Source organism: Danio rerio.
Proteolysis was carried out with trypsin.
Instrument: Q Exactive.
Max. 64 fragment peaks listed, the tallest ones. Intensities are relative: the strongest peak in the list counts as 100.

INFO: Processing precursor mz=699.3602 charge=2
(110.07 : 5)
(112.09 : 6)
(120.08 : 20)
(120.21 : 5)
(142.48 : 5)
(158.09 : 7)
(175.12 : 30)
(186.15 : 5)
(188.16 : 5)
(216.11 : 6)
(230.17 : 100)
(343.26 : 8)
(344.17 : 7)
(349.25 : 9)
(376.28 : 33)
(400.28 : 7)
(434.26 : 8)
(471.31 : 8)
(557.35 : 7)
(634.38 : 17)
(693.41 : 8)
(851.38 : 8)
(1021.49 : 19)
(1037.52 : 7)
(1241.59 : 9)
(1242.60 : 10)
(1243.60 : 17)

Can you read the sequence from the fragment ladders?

The precursor at m/z 699.3602 with charge 2+ has a neutral mass of 1396.706 Da.

y ions, from the C-terminus, starting at water plus a proton (19.018):
y1 175.12: +156.10 = R
y? 851.38: +676.26 = a stretch that the mass alone does not identify
y? 1021.49: +170.11 = tentatively A + V, or G + L/I, order unknown
From the last y ion up to MH+: 376.22 = F with the terminal +229.16

b series (read from the N-terminus; start 1.007, a proton):
b2 434.26: +433.25 = tentatively F + G, after taking off the terminal +229.16, order unknown
b4 634.38: +200.12 = tentatively L/I + S, or T + V, order unknown
b? 1037.52: +403.14 = a stretch that the mass alone does not identify
Gap from the last b ion to MH+ - H2O: 342.18 = tentatively R + W, order unknown

b 434.26 plus y 1021.49 differs from the neutral mass plus two protons by 57.03 = G
b 434.26 plus y 851.38 differs from the neutral mass plus two protons by 113.08 = L/I
b 634.38 plus y 851.38 differs from the neutral mass plus two protons by 87.04 = S
b 1037.52 plus y 175.12 differs from the neutral mass plus two protons by 186.08 = W

That gives (+229.16)-FGLS[403.14]WR; these steps do not settle the rest. L = Leu or Ile.

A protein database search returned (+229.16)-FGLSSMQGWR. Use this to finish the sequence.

Gap 403.14 -> SMQG (403.153)
The whole peptide comes to 1396.712 Da, against 1396.706 measured.

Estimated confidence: secure, 99%
Peak identities: cleaved tag (230.17), y1 (175.12), immonium F (120.08), y9 (1021.49), b4 (634.38), a1 (349.25), b2 (434.26), y7 (851.38), y1-NH3 (158.09), b8 (1037.52), y2-NH3 (344.17), immonium R-NH3 (112.09)